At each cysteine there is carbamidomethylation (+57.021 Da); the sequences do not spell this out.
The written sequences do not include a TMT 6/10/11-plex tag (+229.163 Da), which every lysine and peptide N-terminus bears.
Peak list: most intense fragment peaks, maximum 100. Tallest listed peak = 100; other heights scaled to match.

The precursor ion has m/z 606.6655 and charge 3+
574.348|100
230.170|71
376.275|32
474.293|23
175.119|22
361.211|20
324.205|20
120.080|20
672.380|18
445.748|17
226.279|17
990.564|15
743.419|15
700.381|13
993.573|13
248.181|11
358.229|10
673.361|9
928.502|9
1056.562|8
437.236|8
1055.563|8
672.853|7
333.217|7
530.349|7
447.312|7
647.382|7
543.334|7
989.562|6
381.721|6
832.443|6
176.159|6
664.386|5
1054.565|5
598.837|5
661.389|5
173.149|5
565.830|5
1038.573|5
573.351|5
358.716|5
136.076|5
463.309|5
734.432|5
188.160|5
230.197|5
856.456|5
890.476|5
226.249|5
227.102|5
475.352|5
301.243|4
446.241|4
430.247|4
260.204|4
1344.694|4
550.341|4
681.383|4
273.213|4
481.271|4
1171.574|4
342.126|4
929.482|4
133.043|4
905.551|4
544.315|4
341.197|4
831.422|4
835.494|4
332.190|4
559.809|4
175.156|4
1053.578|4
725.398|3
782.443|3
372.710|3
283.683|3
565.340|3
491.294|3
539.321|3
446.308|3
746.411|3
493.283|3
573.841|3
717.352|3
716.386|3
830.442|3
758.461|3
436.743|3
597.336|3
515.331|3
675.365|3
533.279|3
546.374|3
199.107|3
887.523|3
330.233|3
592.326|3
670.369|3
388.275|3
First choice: MLPEIDQN(+0.98)KDR
Match confidence: secure, 98%
Modifications: deamidation on N8; Formula: C72[13C]8H134N18[15N]2O25S; Monoisotopic mass: 1816.9759 Da; Bond coverage: 7 of 10; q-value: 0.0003; Protein: Eukaryotic translation initiation factor 4 gamma 2 (EIF4G2, P78344); Protein positions: 704-714; Taxon: Homo sapiens; Residues whose order the peaks leave open: P3-E4, I5-D6, K9-D10
Labelled peaks: 175.119 -> y1, 324.205 -> y3²⁺, 381.721 -> y4²⁺, 890.476 -> y5, 445.748 -> y5²⁺, 559.809 -> y7²⁺, 1344.694 -> y9, 672.853 -> y9²⁺, 361.211 -> b1, 474.293 -> b2, 700.381 -> b4, 928.502 -> b6, 1056.562 -> b7, 1171.574 -> b8, 372.710 -> y4-H2O²⁺, 436.743 -> y5-H2O²⁺, 437.236 -> y5-NH3²⁺, 333.217 -> a1, 446.308 -> a2, 230.170 -> tag ion, 673.361 -> y9²⁺ iso1

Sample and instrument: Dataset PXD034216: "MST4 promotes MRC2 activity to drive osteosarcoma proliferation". Material from Homo sapiens was analysed. Sample details: strain: SaOS-2; material: osteosarcoma cells; tmt mix: MST4 overexpression and empty vector control, three replicates each. The proteins had been digested by trypsin. The mass spectrometer used was Orbitrap Fusion, with HCD as the fragmentation method.